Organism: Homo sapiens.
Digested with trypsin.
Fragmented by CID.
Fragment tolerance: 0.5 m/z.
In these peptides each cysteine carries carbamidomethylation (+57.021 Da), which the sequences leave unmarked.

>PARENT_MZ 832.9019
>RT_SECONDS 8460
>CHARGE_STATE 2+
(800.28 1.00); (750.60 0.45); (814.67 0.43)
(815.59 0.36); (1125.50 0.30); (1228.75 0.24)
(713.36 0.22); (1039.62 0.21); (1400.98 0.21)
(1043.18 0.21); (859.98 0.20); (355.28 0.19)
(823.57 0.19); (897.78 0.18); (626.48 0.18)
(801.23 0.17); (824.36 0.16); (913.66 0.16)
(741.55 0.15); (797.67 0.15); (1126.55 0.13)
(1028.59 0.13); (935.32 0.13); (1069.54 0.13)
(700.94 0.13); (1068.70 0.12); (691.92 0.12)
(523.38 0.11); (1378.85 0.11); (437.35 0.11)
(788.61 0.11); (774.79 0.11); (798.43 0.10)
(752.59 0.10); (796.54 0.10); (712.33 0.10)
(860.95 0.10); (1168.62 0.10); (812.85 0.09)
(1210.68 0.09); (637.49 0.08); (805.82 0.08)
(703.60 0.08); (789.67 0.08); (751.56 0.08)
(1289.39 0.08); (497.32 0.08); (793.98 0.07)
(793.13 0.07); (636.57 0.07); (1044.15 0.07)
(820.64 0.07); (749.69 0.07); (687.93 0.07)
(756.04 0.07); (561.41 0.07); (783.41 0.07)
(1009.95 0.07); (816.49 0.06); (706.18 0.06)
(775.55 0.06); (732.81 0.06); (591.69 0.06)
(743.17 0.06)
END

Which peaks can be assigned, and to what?
437.35  y_4
637.49  y_6 +SL
752.59  y_7 +D
1039.62  y_10 +SSL
1168.62  y_11 +E
1378.85  y_13 +PL
497.32  b_5
626.48  b_6 +E
713.36  b_7 +S
800.28  b_8 +S
913.66  b_9 +L
1028.59  b_10 +D
1228.75  b_12 +SL
783.41  b_8-17
1210.68  b_12-18
801.23  b_8 isotope

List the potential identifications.
SQAPLESSLDSLGDVF
Confidence: confident

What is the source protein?
Nuclear mitotic apparatus protein 1 (NUMA1, Q14980), residues 1782 to 1797.

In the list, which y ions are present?
y4, y6, y7, y10, y11 and y13.

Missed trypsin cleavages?
No, none.

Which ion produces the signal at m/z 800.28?
The peak at m/z 800.28 is the ion b_8, which here means the first 8 residues (SQAPLESS), charge 1+.